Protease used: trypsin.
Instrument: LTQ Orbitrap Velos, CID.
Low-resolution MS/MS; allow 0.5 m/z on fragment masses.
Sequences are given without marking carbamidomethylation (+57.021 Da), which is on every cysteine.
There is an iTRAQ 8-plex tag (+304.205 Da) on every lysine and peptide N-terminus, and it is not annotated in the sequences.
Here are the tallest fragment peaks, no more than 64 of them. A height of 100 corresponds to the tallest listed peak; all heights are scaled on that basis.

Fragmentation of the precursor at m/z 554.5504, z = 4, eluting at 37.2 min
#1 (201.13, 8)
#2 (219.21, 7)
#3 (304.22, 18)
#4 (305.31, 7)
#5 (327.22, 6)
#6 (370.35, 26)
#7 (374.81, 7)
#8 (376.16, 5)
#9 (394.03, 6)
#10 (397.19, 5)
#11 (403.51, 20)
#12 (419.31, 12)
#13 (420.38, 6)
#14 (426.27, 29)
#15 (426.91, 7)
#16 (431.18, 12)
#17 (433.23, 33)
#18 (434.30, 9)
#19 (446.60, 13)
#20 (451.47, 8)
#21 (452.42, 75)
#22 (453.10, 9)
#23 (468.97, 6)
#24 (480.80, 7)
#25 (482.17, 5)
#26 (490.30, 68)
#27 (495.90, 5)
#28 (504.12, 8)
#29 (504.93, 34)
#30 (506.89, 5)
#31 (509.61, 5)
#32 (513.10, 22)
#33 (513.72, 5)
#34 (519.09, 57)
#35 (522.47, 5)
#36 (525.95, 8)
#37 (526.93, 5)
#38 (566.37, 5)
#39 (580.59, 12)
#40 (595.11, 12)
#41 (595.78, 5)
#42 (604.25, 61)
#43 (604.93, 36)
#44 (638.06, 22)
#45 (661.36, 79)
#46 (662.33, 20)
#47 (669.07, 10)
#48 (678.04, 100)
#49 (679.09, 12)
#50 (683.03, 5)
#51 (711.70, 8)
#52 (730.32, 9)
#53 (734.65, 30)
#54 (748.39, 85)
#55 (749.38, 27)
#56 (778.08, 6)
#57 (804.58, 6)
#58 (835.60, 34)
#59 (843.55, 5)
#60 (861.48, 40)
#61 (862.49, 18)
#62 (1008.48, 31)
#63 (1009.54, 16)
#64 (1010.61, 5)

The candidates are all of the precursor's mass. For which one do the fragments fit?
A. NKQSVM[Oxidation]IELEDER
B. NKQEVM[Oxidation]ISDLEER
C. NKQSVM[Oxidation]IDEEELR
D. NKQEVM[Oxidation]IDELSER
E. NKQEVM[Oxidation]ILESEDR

B, i.e. NKQEVM[Oxidation]ISDLEER.

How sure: 99%
Fragment annotation: y2 (304.22), y3 (433.23), y5 (661.36), y6 (748.39), y6++ (374.81), y7 (861.48), y7++ (431.18), y8 (1008.48), y8++ (504.93), y11++ (683.03), b1 (419.31), b2++ (426.27), b3++ (490.30), b6++ (678.04), b7++ (734.65), b8++ (778.08), b9++ (835.60), y8-H2O++ (495.90), b6-H2O++ (669.07), y3 13C (434.30), y5 13C (662.33), y6 13C (749.38), y7 13C (862.49), y8 13C (1009.54)